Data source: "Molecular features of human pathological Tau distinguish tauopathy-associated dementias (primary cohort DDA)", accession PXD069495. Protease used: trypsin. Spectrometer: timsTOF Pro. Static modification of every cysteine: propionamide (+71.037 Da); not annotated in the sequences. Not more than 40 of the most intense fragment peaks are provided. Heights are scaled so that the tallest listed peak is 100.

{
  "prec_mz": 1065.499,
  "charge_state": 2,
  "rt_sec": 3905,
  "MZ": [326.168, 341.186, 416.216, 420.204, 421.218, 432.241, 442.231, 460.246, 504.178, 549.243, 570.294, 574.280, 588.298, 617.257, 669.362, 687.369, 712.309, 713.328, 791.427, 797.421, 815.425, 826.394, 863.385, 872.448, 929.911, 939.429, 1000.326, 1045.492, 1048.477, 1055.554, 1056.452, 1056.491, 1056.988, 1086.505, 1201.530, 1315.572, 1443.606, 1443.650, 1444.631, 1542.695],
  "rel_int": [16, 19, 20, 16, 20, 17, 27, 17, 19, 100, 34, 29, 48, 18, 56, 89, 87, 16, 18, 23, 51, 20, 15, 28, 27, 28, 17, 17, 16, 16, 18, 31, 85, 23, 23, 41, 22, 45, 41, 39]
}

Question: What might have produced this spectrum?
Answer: ISASTQVQGGDFNLYENMR
Estimated confidence: confident
Other possibilities: -

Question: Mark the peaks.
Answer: 420.204 (y3), 549.243 (y4), 712.309 (y5), 939.429 (y7), 1086.505 (y8), 1201.530 (y9), 1315.572 (y11), 1443.650 (y12), 1542.695 (y13), 929.911 (y16 2+), 460.246 (b5), 588.298 (b6), 687.369 (b7), 815.425 (b8), 872.448 (b9), 713.328 (y12-H2O 2+), 341.186 (b4-H2O), 442.231 (b5-H2O), 570.294 (b6-H2O), 669.362 (b7-H2O), 797.421 (b8-H2O), 1056.491 (precursor-H2O 2+), 1056.988 (precursor-NH3 2+), 416.216 (internal STQV)